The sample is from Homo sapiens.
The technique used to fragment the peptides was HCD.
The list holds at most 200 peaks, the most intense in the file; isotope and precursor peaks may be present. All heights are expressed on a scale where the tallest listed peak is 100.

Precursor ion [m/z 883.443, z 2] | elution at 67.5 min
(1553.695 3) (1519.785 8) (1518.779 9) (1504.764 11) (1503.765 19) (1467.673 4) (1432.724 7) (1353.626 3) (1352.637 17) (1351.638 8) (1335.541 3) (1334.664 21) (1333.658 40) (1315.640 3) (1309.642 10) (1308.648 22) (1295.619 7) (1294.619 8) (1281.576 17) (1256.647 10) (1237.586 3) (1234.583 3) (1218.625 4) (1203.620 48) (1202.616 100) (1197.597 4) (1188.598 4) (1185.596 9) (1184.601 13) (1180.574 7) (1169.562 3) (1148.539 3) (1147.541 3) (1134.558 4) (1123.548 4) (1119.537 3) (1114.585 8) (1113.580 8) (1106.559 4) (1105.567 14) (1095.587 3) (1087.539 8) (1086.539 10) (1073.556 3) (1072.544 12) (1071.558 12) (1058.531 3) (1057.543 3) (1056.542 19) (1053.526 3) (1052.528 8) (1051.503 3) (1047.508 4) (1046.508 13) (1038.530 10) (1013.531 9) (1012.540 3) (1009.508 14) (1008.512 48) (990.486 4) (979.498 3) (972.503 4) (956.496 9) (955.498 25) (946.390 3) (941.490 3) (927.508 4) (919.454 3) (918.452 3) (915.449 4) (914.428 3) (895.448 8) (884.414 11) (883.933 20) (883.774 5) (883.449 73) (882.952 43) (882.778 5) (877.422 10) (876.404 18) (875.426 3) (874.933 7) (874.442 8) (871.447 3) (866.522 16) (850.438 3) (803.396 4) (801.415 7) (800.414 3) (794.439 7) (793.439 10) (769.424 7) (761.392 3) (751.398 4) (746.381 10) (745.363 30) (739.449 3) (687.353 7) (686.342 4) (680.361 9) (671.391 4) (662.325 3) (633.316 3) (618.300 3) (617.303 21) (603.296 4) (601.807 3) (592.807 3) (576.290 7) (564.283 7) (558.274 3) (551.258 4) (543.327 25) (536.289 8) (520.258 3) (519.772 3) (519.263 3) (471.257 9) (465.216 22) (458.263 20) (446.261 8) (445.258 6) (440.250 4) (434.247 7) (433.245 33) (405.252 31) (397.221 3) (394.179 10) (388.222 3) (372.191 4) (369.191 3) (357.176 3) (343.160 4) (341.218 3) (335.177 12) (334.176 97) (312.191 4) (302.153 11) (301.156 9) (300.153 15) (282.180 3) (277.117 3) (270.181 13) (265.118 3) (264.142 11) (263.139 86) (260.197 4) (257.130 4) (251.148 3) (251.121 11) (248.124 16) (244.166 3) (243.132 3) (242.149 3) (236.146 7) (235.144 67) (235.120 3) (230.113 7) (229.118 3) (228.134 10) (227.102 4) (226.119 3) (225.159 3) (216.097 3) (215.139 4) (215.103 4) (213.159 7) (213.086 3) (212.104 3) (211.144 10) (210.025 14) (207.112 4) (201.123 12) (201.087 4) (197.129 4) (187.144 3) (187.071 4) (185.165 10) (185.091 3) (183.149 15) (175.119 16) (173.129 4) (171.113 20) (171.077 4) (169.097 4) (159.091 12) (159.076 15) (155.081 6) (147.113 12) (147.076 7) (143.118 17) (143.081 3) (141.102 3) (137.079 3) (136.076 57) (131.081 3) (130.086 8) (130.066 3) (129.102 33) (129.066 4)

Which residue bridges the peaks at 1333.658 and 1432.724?
The spacing of 99.066 matches valine (V), whose residue mass is 99.068.

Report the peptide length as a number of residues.
Number of residues: 17.

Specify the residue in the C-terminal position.
Alanine [A].

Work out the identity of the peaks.
y2 (147.076) | y3 (248.124) | y5 (458.263) | y9 (871.447) | y10 (1008.512) | y11 (1105.567) | y12 (1202.616) | y12++ (601.807) | y13 (1333.658) | y14 (1432.724) | y15 (1503.765) | b2 (263.139) | b3 (334.176) | b4 (433.245) | b5 (564.283) | b8 (895.448) | b11 (1180.574) | b12 (1308.648) | b14 (1518.779) | y2-H2O (129.066) | y3-H2O (230.113) | y5-H2O (440.250) | y12-H2O (1184.601) | y12-H2O++ (592.807) | y13-H2O (1315.640) | b15-H2O++ (801.415) | a2 (235.144) | a4 (405.252) | a5 (536.289) | p-H2O++ (874.442) | p-NH3++ (874.933) | p++ (883.449) | internal-TG-CO (131.081) | internal-VA-CO (143.118) | internal-TG (159.076) | internal-VA (171.113) | internal-PL-CO (183.149) | internal-LT-CO (187.144) | internal-LT-H2O (197.129) | internal-PL (211.144) | internal-LT (215.139) | internal-QP (226.119) | internal-PH (235.120) | internal-HI (251.148) | internal-VAV (270.181) | internal-AVM (302.153) | internal-PLT (312.191) | internal-PPHI (445.258) | internal-PPHIGD (617.303) | immonium Y (136.076) | immonium Y isotope (137.079) | a2 isotope (236.146) | b2 isotope (264.142) | b3 isotope (335.177) | b4 isotope (434.247) | y10 isotope (1009.508) | y12-H2O isotope (1185.596) | y12 isotope (1203.620) | b12 isotope (1309.642) | y13 isotope (1334.664) | y15 isotope (1504.764) | b14 isotope (1519.785)

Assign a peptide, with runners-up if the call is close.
{"YVAVMPPHIGDQPLTGA": "good"}

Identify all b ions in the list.
b2, b3, b4, b5, b8, b11, b12 and b14.